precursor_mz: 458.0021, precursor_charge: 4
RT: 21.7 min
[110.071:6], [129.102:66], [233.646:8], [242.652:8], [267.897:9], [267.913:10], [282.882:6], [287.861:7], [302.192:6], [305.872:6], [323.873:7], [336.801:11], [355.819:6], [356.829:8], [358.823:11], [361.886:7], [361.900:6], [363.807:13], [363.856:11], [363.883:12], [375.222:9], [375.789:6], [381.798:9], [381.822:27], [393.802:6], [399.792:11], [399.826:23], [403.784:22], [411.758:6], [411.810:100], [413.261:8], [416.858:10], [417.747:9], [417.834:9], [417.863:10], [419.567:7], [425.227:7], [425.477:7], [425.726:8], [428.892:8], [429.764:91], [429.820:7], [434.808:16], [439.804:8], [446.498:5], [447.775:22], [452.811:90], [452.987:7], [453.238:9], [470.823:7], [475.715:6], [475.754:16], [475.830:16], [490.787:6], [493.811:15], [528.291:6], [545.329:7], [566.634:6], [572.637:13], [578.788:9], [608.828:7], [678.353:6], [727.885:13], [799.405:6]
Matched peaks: 375.222 = y3; 545.329 = y5; 608.828 = y11²⁺; 413.261 = b3; 242.652 = b4²⁺; 799.405 = b7; 578.788 = b10²⁺; 428.892 = b11³⁺; 678.353 = b12²⁺; 727.885 = b13²⁺; 528.291 = b14³⁺; 566.634 = b15³⁺; 233.646 = b4-H2O²⁺
Likeliest peptide: RQKAEADKNDKAVKDL (0.90)
Modifications: none
Molecular formula: C76H133N25O27
Monoisotopic mass: 1827.9803 Da
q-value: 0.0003
Order taken from the database: R1-K3, A6-D7, K8-D10

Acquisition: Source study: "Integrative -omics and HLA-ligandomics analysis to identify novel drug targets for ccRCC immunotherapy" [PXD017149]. Sample origin: Homo sapiens. Conditions of this sample: material: tumor tissue; clinical group: clear cell renal cell carcinoma; extract: HLA class II peptides (Tü39 and L243 immunoprecipitation). Enzyme: none (no digestion step). Spectra were acquired by HCD fragmentation; the instrument was LTQ Orbitrap.